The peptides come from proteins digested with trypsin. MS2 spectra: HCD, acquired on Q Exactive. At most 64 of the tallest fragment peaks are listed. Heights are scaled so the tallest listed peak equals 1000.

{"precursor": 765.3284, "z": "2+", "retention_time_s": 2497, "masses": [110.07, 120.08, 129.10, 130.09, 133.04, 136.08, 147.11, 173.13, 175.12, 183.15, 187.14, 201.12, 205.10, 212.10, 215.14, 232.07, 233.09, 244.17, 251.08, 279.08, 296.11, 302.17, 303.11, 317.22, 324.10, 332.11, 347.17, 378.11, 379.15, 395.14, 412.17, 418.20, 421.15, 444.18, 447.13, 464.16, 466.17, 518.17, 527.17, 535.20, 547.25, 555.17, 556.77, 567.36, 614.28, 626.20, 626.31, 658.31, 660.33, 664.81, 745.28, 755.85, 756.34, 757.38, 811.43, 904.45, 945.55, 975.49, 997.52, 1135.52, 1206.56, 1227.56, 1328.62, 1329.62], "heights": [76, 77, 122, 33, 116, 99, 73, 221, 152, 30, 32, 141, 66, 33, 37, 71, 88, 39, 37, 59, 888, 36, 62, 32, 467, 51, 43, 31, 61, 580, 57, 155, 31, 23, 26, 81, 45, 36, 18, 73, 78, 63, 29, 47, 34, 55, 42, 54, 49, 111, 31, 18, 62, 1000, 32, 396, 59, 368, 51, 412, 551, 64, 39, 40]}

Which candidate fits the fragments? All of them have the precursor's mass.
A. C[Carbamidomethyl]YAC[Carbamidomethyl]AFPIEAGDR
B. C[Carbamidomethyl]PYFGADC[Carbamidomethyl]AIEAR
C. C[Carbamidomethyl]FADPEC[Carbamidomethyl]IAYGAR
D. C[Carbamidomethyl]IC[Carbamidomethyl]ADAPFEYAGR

The answer is C[Carbamidomethyl]YAC[Carbamidomethyl]AFPIEAGDR, option A. Ion types: b and y; matched: 14 for A, 2 for B, 2 for C and 1 for D.

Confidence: 99%
Assignments: Imm-F 120.08; a1 133.04; Imm-Y 136.08; y1 175.12; internal AC[Carbamidomethyl] 232.07; a2 296.11; internal AC[Carbamidomethyl]A 303.11; b2 324.10; y3 347.17; internal C[Carbamidomethyl]AF 379.15; b3 395.14; y4 418.20; internal YAC[Carbamidomethyl]A 466.17; a4 527.17; y5 547.25; b4 555.17; b5 626.20; y6 660.33; y7 757.38; y8 904.45; y9 975.49; y10 1135.52; y11 1206.56